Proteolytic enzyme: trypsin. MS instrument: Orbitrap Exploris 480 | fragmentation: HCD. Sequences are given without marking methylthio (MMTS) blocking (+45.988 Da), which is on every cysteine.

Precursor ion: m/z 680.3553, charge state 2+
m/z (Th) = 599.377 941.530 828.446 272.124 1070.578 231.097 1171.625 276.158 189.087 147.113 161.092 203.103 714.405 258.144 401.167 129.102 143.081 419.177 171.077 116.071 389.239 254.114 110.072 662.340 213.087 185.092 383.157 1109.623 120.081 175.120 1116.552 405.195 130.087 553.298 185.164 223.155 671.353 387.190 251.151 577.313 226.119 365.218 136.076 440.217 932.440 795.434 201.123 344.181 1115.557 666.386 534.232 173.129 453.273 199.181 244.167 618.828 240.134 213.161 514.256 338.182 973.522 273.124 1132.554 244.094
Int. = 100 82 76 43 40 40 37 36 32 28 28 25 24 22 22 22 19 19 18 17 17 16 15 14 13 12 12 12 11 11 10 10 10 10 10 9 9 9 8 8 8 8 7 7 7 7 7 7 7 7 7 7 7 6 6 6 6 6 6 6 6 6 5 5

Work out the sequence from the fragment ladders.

For precursor m/z 680.3553 and charge 2+: neutral mass 1358.696 Da.

The y series is read from the C-terminus and starts from water plus a proton (19.018):
y1 147.113: +128.095 = K
y2 276.158: +129.045 = E
y3 389.239: +113.081 = L/I
y5 599.377: +210.138 = a mass that would fit L/I + P
y6 714.405: +115.028 = D
y7 828.446: +114.041 = N
y8 941.530: +113.084 = L/I
y9 1070.578: +129.048 = E
y10 1171.625: +101.047 = T
Gap between the last y ion and the whole peptide (MH+): 188.08 = a mass that would fit G + M, or S + T

b ions: N-terminus first, starting mass one proton (1.007):
b2 189.087: +188.080 = a mass that would fit G + M, or S + T
b4 419.177: +230.090 = a mass that would fit E + T, or M + V

These steps get as far as {188.080}TELND{210.138}LEK, leaving the gaps open. L stands for leucine or isoleucine, which have the same mass.

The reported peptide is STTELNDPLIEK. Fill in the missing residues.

Gap 188.080 -> ST (188.080)
Gap 210.138 -> PL (210.137)
Whole peptide: calculated 1358.693 Da, measured 1358.696.

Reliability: 99%
Explained peaks: 129.102 is y1-H2O; 130.087 is y1-NH3; 147.113 is y1; 161.092 is a2; 171.077 is b2-H2O; 185.092 is DP-CO internal; 189.087 is b2; 203.103 is TT internal; 213.087 is DP internal; 231.097 is TE internal; 258.144 is y2-H2O; 272.124 is b3-H2O; 276.158 is y2; 344.181 is TEL internal; 389.239 is y3; 401.167 is b4-H2O; 419.177 is b4; 440.217 is LNDP internal; 453.273 is PLIE internal; 514.256 is b5-H2O; 577.313 is y10-H2O++; 599.377 is y5; 671.353 is prec-H2O++; 714.405 is y6; 828.446 is y7; 941.530 is y8; 1070.578 is y9; 1171.625 is y10